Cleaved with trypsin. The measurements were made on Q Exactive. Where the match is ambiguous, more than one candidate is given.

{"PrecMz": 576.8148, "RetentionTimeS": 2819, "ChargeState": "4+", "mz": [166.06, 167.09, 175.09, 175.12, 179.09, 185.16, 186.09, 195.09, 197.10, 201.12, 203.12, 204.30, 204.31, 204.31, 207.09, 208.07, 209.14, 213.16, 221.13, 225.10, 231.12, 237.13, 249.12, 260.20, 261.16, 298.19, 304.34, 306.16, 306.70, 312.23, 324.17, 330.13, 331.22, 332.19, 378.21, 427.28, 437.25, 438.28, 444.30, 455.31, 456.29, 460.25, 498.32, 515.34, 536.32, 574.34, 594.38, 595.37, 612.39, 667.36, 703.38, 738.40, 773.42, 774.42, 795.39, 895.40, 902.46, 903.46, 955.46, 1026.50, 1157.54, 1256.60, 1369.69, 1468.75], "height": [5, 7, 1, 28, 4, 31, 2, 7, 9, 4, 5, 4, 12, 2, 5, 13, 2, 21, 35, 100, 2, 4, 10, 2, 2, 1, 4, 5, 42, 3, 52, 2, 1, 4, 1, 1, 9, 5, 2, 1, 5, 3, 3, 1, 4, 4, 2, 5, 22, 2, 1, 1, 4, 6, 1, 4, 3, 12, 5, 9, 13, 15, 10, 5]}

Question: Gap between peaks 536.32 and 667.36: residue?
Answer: The interval measures 131.04 and matches methionine (M), residue mass 131.04.

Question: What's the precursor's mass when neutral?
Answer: 2303.230 Da. Working: subtract the proton mass 1.00728 from the m/z, then multiply by 4.

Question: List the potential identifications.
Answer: SHVIVMAATNRPNSVDPALRR (0.99)

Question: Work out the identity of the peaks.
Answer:
* 175.12 = y1
* 185.16 = int(VI-28)
* 197.10 = a2
* 203.12 = int(VM-28)
* 207.09 = b2-18
* 209.14 = int(HV-28)
* 213.16 = int(VI)
* 225.10 = b2
* 231.12 = int(VM)
* 237.13 = int(HV)
* 298.19 = y5-17^2+
* 306.16 = b3-18
* 306.70 = y5^2+
* 312.23 = int(VIV)
* 324.17 = b3
* 331.22 = y2
* 427.28 = y3-17
* 437.25 = b4
* 438.28 = int(PALR)
* 444.30 = y3
* 498.32 = y4-17
* 515.34 = y4
* 536.32 = b5
* 595.37 = y5-17
* 612.39 = y5
* 667.36 = b6
* 738.40 = b7
Probably co-isolated: TFEAEIQANK, 2+, precursor 575.79. Ions: b2 249.12, y2 261.16, y3 332.19, y4 460.25, y7 773.42, y8 902.46